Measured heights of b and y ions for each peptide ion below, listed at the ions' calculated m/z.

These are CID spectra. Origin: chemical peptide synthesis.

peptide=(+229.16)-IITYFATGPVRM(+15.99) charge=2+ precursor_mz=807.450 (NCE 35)
322.154|1.7 y2
343.254|67.8 b1
421.223|3.4 y3
447.729|3.4 y8++
456.338|45.8 b2
518.276|6.8 y4
529.260|11.9 y9++
557.386|44.1 b3
575.297|16.9 y5
579.784|20.3 y10++
636.326|28.8 y11++
676.345|54.2 y6
720.449|52.5 b4
724.927|100.0 b11++
747.382|20.3 y7
867.518|27.1 b5
894.450|25.4 y8
938.555|33.9 b6
1039.603|33.9 b7
1057.514|18.6 y9
1096.624|18.6 b8
1158.561|32.2 y10
1271.645|50.8 y11
1292.745|6.8 b10

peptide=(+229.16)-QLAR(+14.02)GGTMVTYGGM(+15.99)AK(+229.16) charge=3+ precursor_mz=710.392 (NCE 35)
297.678|3.0 y3++
326.189|2.0 y4++
354.699|3.0 y5++
356.737|7.0 b4++
358.229|11.0 b1
376.276|40.0 y1
385.248|2.0 b5++
413.758|3.0 b6++
436.231|16.0 y6++
447.313|52.0 y2
464.282|8.0 b7++
471.313|8.0 b2
486.755|3.0 y7++
529.803|32.0 b8++
536.289|5.0 y8++
542.350|25.0 b3
579.337|56.0 b9++
594.348|13.0 y3
601.809|6.0 y9++
629.861|93.0 b10++
651.370|30.0 y4
652.333|13.0 y10++
680.844|26.0 y11++
712.467|7.0 b4
739.903|100.0 b12++
768.414|62.0 b13++
769.488|17.0 b5
794.413|4.0 y13++
826.510|3.0 b6
829.931|7.0 y14++
841.931|37.0 b14++
871.455|35.0 y6
877.450|22.0 b15++
886.473|23.0 y15++
927.557|5.0 b7
972.502|32.0 y7
1058.598|10.0 b8
1071.571|6.0 y8
1157.666|16.0 b9
1202.611|2.0 y9
1258.714|17.0 b10
1417.702|2.0 y12
1421.777|5.0 b11
1478.799|2.0 b12
1535.820|2.0 b13

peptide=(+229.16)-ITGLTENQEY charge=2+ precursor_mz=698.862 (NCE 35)
311.124|15.6 y2
343.254|28.1 b1
439.182|9.4 y3
444.302|18.7 b2
501.323|9.4 b3
553.225|34.4 y4
614.407|100.0 b4
682.268|53.1 y5
715.455|37.5 b5
783.316|50.0 y6
844.498|78.1 b6
953.421|9.4 y8
958.541|34.4 b7
1054.469|18.7 y9
1086.599|59.3 b8
1215.642|9.4 b9

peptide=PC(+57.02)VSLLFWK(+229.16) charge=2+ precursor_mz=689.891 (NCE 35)
258.091|13.0 b2
357.159|19.0 b3
376.276|55.0 y1
411.757|5.0 y4++
444.191|12.0 b4
468.299|3.0 y5++
511.815|5.0 y6++
557.275|19.0 b5
561.350|18.0 y7++
562.355|81.0 y2
641.365|15.0 y8++
670.359|46.0 b6
709.423|100.0 y3
817.428|32.0 b7
822.508|59.0 y4
935.592|14.0 y5
1003.507|25.0 b8
1022.624|27.0 y6
1121.692|17.0 y7

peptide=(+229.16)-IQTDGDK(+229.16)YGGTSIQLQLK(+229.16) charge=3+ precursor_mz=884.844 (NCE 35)
343.254|11.0 b1
376.276|21.0 y1
471.313|11.0 b2
489.360|16.0 y2
572.361|3.0 b3
608.877|10.0 y9++
617.418|23.0 y3
637.388|1.0 y10++
687.387|63.0 b4
690.382|21.0 b8++
718.893|11.0 b9++
730.502|21.0 y4
744.409|3.0 b5
747.404|9.0 b10++
797.927|10.0 b11++
841.443|28.0 b12++
858.561|29.0 y5
859.436|71.0 b6
897.548|59.0 y12++
897.986|60.0 b13++
955.062|1.0 y13++
962.015|50.0 b14++
971.645|9.0 y6
983.572|100.0 y14++
1018.557|22.0 b15++
1041.086|11.0 y15++
1058.677|9.0 y7
1082.586|41.0 b16++
1091.610|14.0 y16++
1139.128|21.0 b17++
1155.639|17.0 y17++
1159.725|4.0 y8
1216.694|9.0 b7
1273.768|10.0 y10
1379.757|2.0 b8
1436.779|7.0 b9
1493.800|1.0 b10
1594.848|1.0 b11
1923.022|1.0 b14

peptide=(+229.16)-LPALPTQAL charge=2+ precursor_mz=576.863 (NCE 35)
343.254|4.0 b1
511.344|100.0 b3
529.298|24.0 y5
624.428|35.0 b4
642.382|3.0 y6
810.472|4.0 y8
822.529|2.0 b6
950.587|2.0 b7

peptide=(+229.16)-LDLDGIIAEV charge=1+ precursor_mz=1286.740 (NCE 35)
458.281|22.0 b2
571.365|9.0 b3
686.392|96.0 b4
743.414|42.0 b5
829.467|1.0 y8
856.498|95.0 b6
969.582|96.0 b7
1040.619|71.0 b8
1169.661|100.0 b9

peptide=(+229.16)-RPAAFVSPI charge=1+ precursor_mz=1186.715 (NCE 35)
386.271|54.4 b1
483.324|3.5 b2
554.361|14.0 b3
625.398|12.3 b4
633.361|1.8 y6
772.467|33.3 b5
801.451|42.1 y8
871.535|57.9 b6
958.567|94.7 b7
1055.620|100.0 b8

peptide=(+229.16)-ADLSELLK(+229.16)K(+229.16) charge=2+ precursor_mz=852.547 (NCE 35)
301.207|11.0 b1
376.276|28.0 y1
416.234|69.0 b2
480.355|10.0 y4++
529.318|19.0 b3
544.876|3.0 y5++
588.392|10.0 y6++
616.350|13.0 b4
644.934|100.0 y7++
664.913|36.0 b8++
702.447|21.0 y8++
733.534|43.0 y2
745.393|56.0 b5
846.618|16.0 y3
858.477|19.0 b6
959.702|33.0 y4
971.561|28.0 b7
1088.744|15.0 y5
1175.776|30.0 y6
1288.860|65.0 y7
1328.819|28.0 b8
1403.887|17.0 y8